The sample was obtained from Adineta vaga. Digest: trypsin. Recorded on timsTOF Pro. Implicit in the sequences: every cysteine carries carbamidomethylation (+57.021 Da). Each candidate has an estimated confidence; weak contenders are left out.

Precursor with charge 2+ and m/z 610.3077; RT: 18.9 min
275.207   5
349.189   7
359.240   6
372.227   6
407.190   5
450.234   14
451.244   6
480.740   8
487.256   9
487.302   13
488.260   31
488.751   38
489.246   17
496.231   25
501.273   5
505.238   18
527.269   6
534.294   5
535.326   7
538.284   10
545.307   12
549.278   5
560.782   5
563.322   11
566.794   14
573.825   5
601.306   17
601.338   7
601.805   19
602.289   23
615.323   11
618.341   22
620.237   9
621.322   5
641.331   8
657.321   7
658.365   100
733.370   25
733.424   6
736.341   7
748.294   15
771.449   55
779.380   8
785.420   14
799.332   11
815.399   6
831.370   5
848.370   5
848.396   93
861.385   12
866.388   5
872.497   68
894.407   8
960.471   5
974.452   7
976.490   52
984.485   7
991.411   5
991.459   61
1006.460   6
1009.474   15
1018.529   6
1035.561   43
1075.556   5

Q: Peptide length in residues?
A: Number of residues: 11.

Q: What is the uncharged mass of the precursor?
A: It is 1218.601 Da, since (m/z − 1.00728) × 2 gives that value.

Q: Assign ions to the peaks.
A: y3+ 359.240, y4+ 487.302, y5+ 618.341, y6+ 733.370, y7+ 848.396, y8+ 976.490, y8++ 488.751, y9+ 1075.556, y9++ 538.284, y10++ 566.794, b4+ 372.227, b5+ 487.256, b6+ 602.289, b8+ 861.385, b9+ 974.452, y7-NH3+ 831.370, parent-H2O++ 601.306, parent-NH3++ 601.805

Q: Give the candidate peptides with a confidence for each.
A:
#1 SGVKDDMQIAR, probability 99%

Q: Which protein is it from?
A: Aldehyde dehydrogenase domain-containing protein (EDS130_LOCUS2973, A0A813QAK7, Adineta ricciae), residues 399 to 409; the same sequence is also encoded elsewhere (other genes: 2).